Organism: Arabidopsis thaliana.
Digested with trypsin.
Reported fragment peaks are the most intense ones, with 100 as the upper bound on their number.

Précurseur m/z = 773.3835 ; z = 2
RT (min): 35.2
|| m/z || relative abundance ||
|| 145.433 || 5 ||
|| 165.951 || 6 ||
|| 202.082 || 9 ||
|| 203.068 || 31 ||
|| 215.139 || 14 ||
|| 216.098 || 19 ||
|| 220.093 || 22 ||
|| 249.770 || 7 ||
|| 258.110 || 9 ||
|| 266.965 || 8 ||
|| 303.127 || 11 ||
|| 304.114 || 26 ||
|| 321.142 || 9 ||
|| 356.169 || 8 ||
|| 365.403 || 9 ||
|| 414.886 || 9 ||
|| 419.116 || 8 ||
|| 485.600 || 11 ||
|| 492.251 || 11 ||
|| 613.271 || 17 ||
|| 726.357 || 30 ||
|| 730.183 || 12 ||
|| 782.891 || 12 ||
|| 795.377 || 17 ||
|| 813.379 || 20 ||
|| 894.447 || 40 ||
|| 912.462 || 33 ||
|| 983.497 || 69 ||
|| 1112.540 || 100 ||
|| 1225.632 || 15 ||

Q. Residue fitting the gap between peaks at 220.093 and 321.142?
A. The gap equals 101.049 and corresponds to threonine (T), which has a residue mass of 101.048.

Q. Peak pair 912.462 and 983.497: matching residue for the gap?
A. The two peaks differ by 71.035; this matches alanine (A), residue mass 71.037.

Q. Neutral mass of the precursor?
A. First m/z − 1.00728, then × 2: 1544.752 Da.

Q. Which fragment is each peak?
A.
y2-H2O+	202.08
y2-NH3+	203.07
internal IT	215.14
internal TN	216.10
y2+	220.09
internal EQ	258.11
y3-H2O+	303.13
y3-NH3+	304.11
y3+	321.14
b3+	356.17
b9++	492.25
b5+	613.27
b6+	726.36
b7-H2O+	795.38
b7+	813.38
b8-H2O+	894.45
b8+	912.46
b9+	983.50
b10+	1112.54
b11+	1225.63

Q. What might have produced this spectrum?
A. AFHEQLSVAEITNS
Confidence: high